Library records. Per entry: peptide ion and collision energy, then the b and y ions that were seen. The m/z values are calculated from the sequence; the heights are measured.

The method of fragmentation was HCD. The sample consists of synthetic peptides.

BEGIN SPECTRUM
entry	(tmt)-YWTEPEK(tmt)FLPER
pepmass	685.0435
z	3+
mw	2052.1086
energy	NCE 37
mz|I [%]|Ion
175.119|100|y1
393.234|57|b1
401.214|33|y3
509.816|24|y6(2+)
514.298|14|y4
579.313|24|b2
622.864|95|y8(2+)
661.367|14|y5
680.361|29|b3
687.385|14|y9(2+)
696.882|38|b7(2+)
737.909|19|y10(2+)
770.416|48|b8(2+)
809.403|57|b4
826.958|33|b9(2+)
830.948|48|y11(2+)
940.006|29|b11(2+)
1018.625|5|y6
1035.499|10|b6
1147.667|5|y7
1244.720|24|y8
1373.763|5|y9
1474.810|10|y10
END SPECTRUM

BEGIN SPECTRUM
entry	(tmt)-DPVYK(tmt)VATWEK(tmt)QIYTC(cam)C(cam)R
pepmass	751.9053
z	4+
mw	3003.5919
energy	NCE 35
mz|I [%]|Ion
175.119|35|y1
335.150|4|y2
345.197|100|b1
495.180|4|y3
531.323|23|b5(2+)
541.318|8|b3
580.858|12|b6(2+)
596.228|8|y4
616.376|12|b7(2+)
666.900|8|b8(2+)
669.062|8|b11(3+)
679.350|8|y8(2+)
704.382|4|b4
711.749|12|b12(3+)
743.871|4|y9(2+)
749.443|8|b13(3+)
759.291|12|y5
803.798|8|b14(3+)
824.461|8|b10(2+)
836.910|4|y10(2+)
872.375|8|y6
887.475|31|y17(3+)
922.953|8|y12(2+)
944.167|4|b17(3+)
972.487|4|y13(2+)
1000.434|4|y7
END SPECTRUM

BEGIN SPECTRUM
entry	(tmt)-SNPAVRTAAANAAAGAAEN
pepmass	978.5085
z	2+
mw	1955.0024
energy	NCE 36
mz|I [%]|Ion
133.061|8|y1
262.103|6|y2
317.202|13|b1
333.140|4|y3
404.178|1|y4
431.245|23|b2
528.298|2|b3
532.236|3|y6
549.317|3|b9(2+)
584.835|4|b10(2+)
599.335|7|b4
641.857|28|b11(2+)
677.375|38|b12(2+)
698.403|7|b5
712.894|63|b13(2+)
748.413|48|b14(2+)
776.923|100|b15(2+)
812.442|73|b16(2+)
847.960|34|b17(2+)
854.505|3|b6
912.482|28|b18(2+)
1026.589|3|b8
1097.626|4|b9
1168.664|2|b10
1282.707|6|b11
1353.744|6|b12
1424.781|6|b13
1495.818|5|b14
1525.772|6|y17
1552.839|3|b15
1623.876|2|b16
END SPECTRUM

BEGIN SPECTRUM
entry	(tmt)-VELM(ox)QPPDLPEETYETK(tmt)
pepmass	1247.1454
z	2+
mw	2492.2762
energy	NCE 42
mz|I [%]|Ion
329.239|51|b1
376.276|30|y1
458.281|100|b2
477.323|29|y2
571.365|45|b3
606.366|11|y3
718.401|8|b4
769.429|8|y4
824.419|1|y12(2+)
846.459|4|b5
870.477|6|y5
999.520|2|y6
1225.615|8|y8
1338.699|2|y9
END SPECTRUM

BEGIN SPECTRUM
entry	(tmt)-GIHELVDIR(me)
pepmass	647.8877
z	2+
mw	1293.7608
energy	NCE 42
mz|I [%]|Ion
189.135|52|y1
287.192|18|b1
302.219|100|y2
333.692|19|b4(2+)
390.234|5|b5(2+)
400.276|17|b2
417.246|2|y3
497.282|3|b7(2+)
516.314|1|y4
537.335|13|b3
629.398|2|y5
666.377|16|b4
758.441|2|y6
779.461|7|b5
878.530|2|b6
895.500|2|y7
993.557|8|b7
END SPECTRUM

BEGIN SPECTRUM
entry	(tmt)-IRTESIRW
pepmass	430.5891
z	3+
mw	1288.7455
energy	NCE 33
mz|I [%]|Ion
205.097|20|y1
250.181|35|b2(2+)
300.705|5|b3(2+)
343.254|35|b1
361.198|25|y2
365.226|44|b4(2+)
408.742|73|b5(2+)
465.285|43|b6(2+)
474.282|85|y3
561.314|100|y4
690.357|30|y5
791.405|26|y6
816.478|7|b5
END SPECTRUM

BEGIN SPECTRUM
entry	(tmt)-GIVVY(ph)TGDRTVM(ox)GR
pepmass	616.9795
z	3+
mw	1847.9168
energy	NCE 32
mz|I [%]|Ion
175.119|22|y1
232.140|20|y2
287.192|12|b1
368.200|100|y6(2+)
379.176|10|y3
400.276|31|b2
425.714|24|y7(2+)
454.224|16|y8(2+)
478.244|9|y4
499.344|39|b3
504.748|10|y9(2+)
579.292|20|y5
598.413|57|b4
626.263|6|y10(2+)
635.823|40|b9(2+)
675.797|6|y11(2+)
686.347|10|b10(2+)
725.331|14|y12(2+)
735.393|3|y6
735.881|10|b11(2+)
809.399|17|b12(2+)
837.910|13|b13(2+)
841.442|13|b5
942.490|4|b6
999.511|7|b7
1114.538|23|b8
END SPECTRUM

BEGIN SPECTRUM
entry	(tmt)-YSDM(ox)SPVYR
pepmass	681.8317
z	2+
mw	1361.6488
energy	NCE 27
mz|I [%]|Ion
175.119|35|y1
338.182|5|y2
393.234|21|b1
480.266|6|b2
534.303|13|y4
595.292|100|b3
621.336|6|y5
742.328|6|b4
768.371|52|y6
829.360|14|b5
883.398|3|y7
970.430|9|y8
1025.481|16|b7
1188.544|8|b8
END SPECTRUM

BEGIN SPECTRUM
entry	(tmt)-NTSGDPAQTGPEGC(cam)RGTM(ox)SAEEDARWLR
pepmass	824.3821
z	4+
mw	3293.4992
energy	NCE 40
mz|I [%]|Ion
175.119|22|y1
288.203|3|y2
315.695|1|y4(2+)
344.213|12|b1
351.214|64|y5(2+)
408.727|6|y6(2+)
445.261|8|b2
473.249|8|y7(2+)
474.282|8|y3
532.293|6|b3
537.770|1|y8(2+)
573.289|5|y9(2+)
589.314|8|b4
616.805|2|y10(2+)
701.421|8|y5
704.341|100|b5
801.394|3|b6
816.448|2|y6
864.396|2|y23(3+)
872.431|17|b7
958.442|2|b17(2+)
1000.490|5|b8
1020.455|2|y17(2+)
1101.537|2|b9
1158.559|2|b10
1247.563|1|y22(2+)
1255.612|3|b11
END SPECTRUM